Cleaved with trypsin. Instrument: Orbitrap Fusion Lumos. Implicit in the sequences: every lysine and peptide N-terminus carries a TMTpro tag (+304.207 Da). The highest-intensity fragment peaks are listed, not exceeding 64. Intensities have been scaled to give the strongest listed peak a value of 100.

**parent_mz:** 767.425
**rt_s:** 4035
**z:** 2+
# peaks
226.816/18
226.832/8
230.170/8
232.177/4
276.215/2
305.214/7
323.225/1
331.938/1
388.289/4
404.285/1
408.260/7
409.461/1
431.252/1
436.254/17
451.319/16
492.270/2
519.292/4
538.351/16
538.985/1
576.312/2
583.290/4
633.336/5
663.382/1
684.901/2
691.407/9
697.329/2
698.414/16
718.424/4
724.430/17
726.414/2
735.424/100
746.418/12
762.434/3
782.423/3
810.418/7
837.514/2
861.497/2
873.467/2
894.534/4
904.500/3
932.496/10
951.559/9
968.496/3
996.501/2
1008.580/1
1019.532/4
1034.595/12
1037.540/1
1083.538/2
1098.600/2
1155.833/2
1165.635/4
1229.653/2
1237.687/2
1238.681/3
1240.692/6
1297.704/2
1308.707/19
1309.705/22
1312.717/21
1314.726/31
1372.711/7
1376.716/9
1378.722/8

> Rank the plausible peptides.
MM(ox)GGLWSK
Reliability: 98%

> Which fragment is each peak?
mz,ion
305.214,intact tag
408.260,a1+
436.254,b1+
451.319,y1+
519.292,b2-CH4SO+
538.351,y2+
576.312,b3-CH4SO+
583.290,b2+
633.336,b4-CH4SO+
697.329,b4+
724.430,y3+
735.424,p-CH4SO++
746.418,b5-CH4SO+
782.423,a5+
810.418,b5+
837.514,y4+
894.534,y5+
932.496,b6-CH4SO+
951.559,y6+
968.496,a6+
996.501,b6+
1019.532,b7-CH4SO+
1034.595,y7-CH4SO+
1098.600,y7+